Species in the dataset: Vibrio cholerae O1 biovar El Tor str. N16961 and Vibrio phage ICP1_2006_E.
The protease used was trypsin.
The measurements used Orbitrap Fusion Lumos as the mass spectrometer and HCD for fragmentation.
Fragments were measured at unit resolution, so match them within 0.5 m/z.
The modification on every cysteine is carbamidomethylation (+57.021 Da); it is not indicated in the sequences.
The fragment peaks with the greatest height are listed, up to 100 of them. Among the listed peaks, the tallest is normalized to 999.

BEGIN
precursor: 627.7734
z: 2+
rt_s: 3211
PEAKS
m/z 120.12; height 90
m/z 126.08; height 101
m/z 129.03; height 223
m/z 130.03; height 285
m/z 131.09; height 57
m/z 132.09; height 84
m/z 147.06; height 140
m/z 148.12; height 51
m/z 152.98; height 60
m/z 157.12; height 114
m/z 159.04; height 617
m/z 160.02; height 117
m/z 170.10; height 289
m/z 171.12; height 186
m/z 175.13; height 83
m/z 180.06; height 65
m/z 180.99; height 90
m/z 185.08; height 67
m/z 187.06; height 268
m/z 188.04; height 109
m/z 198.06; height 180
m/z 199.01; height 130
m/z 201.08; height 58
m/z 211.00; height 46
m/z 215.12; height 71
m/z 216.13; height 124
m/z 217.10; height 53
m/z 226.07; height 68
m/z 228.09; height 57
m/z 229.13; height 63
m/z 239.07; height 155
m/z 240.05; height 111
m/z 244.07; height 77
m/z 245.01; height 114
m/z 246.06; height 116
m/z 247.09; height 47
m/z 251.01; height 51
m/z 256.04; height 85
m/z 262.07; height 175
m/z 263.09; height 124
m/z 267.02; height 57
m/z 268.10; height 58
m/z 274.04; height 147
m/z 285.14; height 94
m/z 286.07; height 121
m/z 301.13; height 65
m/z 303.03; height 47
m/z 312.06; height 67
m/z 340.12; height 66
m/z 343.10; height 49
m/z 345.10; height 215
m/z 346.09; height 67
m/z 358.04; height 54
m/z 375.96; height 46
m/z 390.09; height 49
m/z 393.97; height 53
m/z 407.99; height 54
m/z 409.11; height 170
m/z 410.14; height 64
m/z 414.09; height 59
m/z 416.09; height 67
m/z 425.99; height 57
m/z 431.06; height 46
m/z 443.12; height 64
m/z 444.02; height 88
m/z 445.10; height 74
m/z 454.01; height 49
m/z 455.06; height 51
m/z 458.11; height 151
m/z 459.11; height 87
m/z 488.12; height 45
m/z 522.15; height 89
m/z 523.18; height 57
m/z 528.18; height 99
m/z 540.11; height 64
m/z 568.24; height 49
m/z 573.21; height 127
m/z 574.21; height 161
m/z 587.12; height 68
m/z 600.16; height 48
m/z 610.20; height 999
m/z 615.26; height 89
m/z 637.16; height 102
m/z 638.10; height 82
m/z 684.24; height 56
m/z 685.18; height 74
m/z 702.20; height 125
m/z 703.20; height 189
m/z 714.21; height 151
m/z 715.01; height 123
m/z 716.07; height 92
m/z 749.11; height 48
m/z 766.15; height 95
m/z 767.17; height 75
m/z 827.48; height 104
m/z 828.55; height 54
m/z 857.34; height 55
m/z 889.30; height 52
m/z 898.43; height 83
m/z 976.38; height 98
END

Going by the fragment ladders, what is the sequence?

Converting the precursor at m/z 627.7734 (2+) to neutral mass gives 1253.532 Da.

y ions: C-terminus first, starting mass water plus a proton (19.018):
y1 147.06: +128.04 = K/Q
y2 262.07: +115.01 = D
y3 409.11: +147.04 = a mass that would fit F, or M(+15.99)
y4 522.15: +113.04 = L/I
y5 637.16: +115.01 = D
y6 766.15: +128.99 = E
From the last y ion to the whole peptide (MH+): 488.39 = an unassigned stretch

b series, reading in from the N-terminus, initial value a proton (1.007):
b2 216.13: +215.12 = possibly K/Q + S, or N + T
b3 303.03: +86.90 = S

Across the two ladders, b 303.03 to the complement of y 766.15: 186.37 = W

Partial sequence: [gap 215.12]SWEDL[gap 147.04]D(K/Q). Read L as L or I.

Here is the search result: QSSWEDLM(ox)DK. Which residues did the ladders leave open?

Gap 215.12 -> QS (215.091)
Gap 147.04 -> M(ox) (147.035)
Total: 1253.523 Da calculated, 1253.532 Da from the precursor.

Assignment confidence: 99%
Fragment matches:
y_1: 147.06
y_2: 262.07
y_3: 409.11
y_4: 522.15
y_5: 637.16
y_6: 766.15
b_2: 216.13
b_3: 303.03
y_1-H2O: 129.03
y_1-NH3: 130.03
y_2-H2O: 244.07
b_2-H2O: 198.06
b_3-H2O: 285.14
b_3-NH3: 286.07
b_5-H2O: 600.16
b_8-NH3: 976.38
imm(W): 159.04
y_3 iso1: 410.14